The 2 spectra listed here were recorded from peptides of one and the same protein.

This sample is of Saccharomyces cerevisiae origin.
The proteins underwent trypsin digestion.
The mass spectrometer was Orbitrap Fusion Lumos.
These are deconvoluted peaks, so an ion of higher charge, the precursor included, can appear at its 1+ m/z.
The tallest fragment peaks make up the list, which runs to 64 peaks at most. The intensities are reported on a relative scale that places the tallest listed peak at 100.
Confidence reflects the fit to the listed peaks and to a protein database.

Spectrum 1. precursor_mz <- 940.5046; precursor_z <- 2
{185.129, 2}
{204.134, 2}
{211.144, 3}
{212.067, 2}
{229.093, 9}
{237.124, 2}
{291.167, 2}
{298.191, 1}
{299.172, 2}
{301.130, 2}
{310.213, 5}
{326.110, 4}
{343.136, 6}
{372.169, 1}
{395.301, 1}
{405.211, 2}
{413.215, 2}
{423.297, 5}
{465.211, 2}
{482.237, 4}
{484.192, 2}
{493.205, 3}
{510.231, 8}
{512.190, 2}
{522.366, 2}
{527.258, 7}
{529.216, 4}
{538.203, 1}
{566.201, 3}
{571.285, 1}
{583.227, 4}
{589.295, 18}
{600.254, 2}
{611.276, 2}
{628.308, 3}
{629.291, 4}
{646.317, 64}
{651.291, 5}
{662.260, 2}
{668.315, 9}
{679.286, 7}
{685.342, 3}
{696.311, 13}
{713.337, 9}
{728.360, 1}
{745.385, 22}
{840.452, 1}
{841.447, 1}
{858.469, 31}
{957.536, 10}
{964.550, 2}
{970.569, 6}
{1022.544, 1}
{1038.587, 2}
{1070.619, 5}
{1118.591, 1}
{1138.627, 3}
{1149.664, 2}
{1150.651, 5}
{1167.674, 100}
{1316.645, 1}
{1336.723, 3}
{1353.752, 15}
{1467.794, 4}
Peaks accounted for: 204.134 is y2+, 291.167 is y3+, 405.211 is y4+, 589.295 is y6+, 646.317 is y7+, 745.385 is y8+, 858.469 is y9+, 957.536 is y10+, 1070.619 is y11+, 1167.674 is y12+, 1353.752 is y13+, 1467.794 is y14+, 185.129 is b2+, 299.172 is b3+, 413.215 is b4+, 527.258 is b5+, 713.337 is b6+, 1022.544 is b9+, 571.285 is y6-H2O+, 628.308 is y7-H2O+, 629.291 is y7-NH3+, 728.360 is y8-NH3+, 840.452 is y9-H2O+, 841.447 is y9-NH3+, 1149.664 is y12-H2O+, 1150.651 is y12-NH3+, 1336.723 is y13-NH3+, 510.231 is b5-NH3+, 696.311 is b6-NH3+, 1118.591 is b10-NH3+, 685.342 is a6+, 211.144 is int. PL, 229.093 is int. NN, 301.130 is int. NW, 310.213 is int. PLV, 343.136 is int. NNN, 423.297 is int. PLVL, 522.366 is int. PLVLV, 529.216 is int. NNNW
Ranked matches:
#1 AINNNWPLVLVGPSNSGK: high

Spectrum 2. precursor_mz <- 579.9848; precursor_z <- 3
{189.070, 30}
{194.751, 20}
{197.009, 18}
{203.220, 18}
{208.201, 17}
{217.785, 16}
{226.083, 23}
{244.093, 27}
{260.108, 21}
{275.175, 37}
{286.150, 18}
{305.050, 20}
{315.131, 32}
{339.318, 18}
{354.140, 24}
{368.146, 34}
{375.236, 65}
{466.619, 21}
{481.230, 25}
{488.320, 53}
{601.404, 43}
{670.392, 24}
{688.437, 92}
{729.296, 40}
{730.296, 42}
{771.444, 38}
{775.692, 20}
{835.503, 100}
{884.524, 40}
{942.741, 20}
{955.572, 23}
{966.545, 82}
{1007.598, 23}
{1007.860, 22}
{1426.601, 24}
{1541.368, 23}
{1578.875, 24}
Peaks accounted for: 375.236 is y3+, 488.320 is y4+, 601.404 is y5+, 688.437 is y6+, 835.503 is y7+, 966.545 is y8+, 189.070 is b2+, 260.108 is b3+
Ranked matches:
#1 GMALAQSLMFSLITVR: high

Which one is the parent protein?
Midasin (MDN1, Q12019).